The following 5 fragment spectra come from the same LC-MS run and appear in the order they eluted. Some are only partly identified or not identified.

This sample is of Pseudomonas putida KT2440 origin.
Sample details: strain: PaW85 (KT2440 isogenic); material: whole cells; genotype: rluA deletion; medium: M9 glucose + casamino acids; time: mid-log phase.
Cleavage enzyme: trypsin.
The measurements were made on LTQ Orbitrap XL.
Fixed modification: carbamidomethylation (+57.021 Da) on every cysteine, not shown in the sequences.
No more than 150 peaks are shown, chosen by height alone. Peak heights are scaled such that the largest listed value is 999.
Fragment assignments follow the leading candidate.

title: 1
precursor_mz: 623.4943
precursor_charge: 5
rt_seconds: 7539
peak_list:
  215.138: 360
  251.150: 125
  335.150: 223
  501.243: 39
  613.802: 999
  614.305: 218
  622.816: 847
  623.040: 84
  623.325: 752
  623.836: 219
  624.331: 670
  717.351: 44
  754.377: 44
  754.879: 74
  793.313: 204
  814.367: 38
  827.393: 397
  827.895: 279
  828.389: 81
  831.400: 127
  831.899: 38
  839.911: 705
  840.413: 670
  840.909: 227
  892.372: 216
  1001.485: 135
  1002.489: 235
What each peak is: y2 335.15; y7 892.37; y6 793.31; b2 251.15
Match: LHGDLHPGNLMHRDEVYHVVDLDDCR as its M+1 isotope
Reliability: 55%

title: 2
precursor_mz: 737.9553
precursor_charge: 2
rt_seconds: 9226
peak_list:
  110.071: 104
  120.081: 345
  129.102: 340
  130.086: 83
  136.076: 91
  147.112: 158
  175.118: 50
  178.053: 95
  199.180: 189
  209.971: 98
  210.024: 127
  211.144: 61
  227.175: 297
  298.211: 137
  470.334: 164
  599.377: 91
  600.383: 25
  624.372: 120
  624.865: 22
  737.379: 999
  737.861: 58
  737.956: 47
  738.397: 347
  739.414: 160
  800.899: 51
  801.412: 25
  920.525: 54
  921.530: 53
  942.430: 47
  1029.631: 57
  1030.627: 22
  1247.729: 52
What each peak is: Imm-F 120.08; y1-H2O 129.10; b2 227.18; a2 199.18; y4 470.33; y1 147.11; b3 298.21; y12^2 624.37; y1-NH3 130.09; internal PL 211.14; y10 1029.63; y12 1247.73; y10+i 1030.63
Match: ILAFSSTGKVPLLK as its M+1 isotope
Reliability: 60%
Other possibilities: LLAFSSTGKVPLLK as its M+1 isotope (confidence 25%)

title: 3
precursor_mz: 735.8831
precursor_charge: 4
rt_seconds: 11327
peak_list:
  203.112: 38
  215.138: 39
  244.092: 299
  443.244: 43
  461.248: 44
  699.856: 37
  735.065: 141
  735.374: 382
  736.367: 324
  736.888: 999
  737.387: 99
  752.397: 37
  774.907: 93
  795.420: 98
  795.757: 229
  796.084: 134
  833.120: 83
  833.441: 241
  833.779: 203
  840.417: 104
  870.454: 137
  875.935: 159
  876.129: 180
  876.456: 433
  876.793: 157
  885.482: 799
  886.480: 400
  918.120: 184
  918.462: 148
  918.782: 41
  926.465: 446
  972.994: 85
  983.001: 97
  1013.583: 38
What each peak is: y8 885.48; y23^3+i 876.46; y8+i 886.48; y21^3+i 795.76; y23^3 876.13; y23^3+2i 876.79; y21^3+2i 796.08; y21^3 795.42; y22^3 833.12; y4 461.25; y8^2 443.24; y9 1013.58; y20^3 752.40
Match: GAGQELENDTQKLTLNDVKPVLDGWAK as its M+1 isotope
Reliability: 85%
Monoisotopic mass: 2938.5036 Da
Backbone bonds with an ion: 7 of 26
Species: Pseudomonas putida

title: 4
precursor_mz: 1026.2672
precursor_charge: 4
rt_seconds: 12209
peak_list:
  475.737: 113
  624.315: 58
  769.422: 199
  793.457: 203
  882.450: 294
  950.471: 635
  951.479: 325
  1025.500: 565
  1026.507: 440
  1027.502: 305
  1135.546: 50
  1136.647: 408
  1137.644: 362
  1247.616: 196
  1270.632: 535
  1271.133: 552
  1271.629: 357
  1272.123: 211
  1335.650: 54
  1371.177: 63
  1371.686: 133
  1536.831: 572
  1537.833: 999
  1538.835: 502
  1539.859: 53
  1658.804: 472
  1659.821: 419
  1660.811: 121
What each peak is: y8 950.47; y23^2+i 1271.13; y23^2 1270.63; y15 1658.80; y15+i 1659.82; y23^2+2i 1271.63; y8+i 951.48; y23^2+3i 1272.12; b12 1247.62; y15+2i 1660.81; y8^2 475.74; b12^2 624.32; y10 1135.55
Match: LGKIDQASYEAALAEPLNASYHVPTPEVNAPYIAEMAR as its M+2 isotope
Reliability: 40%
Other possibilities: LGKIDEASYQAALAEPLNASYHVPTPEVNAPYIAEMAR as its M+2 isotope (confidence 15%)

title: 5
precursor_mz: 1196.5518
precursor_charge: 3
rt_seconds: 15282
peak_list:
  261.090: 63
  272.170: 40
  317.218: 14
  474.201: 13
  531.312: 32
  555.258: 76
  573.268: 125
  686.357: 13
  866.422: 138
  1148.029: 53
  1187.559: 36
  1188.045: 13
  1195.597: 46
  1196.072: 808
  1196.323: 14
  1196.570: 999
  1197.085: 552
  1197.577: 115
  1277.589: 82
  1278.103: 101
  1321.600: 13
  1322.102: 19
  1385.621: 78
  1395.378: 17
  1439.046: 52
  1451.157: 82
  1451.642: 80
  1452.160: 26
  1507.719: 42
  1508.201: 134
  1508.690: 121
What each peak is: y8 866.42; b5 573.27; y25^2 1451.16; y22^2 1277.59; y24^2 1385.62; b5-H2O 555.26; b2 261.09; y21-NH3^2 1187.56; y5 531.31; y3 317.22; b4 474.20; b6 686.36
Match: EMVNVLMESYPPFSFLNDHNQLDGYDVDVAK as its M+1 isotope
Reliability: 45%
Other possibilities: EMVNVLMESYPPFSFLNDHN(deam)QLDGYDVDVAK (confidence 15%); EMVNVLMESYPPFSFLN(deam)DHNQLDGYDVDVAK (confidence 15%); EMVNVLMESYPPFSFLNDHNQ(deam)LDGYDVDVAK (confidence 10%)
Species: Pseudomonas putida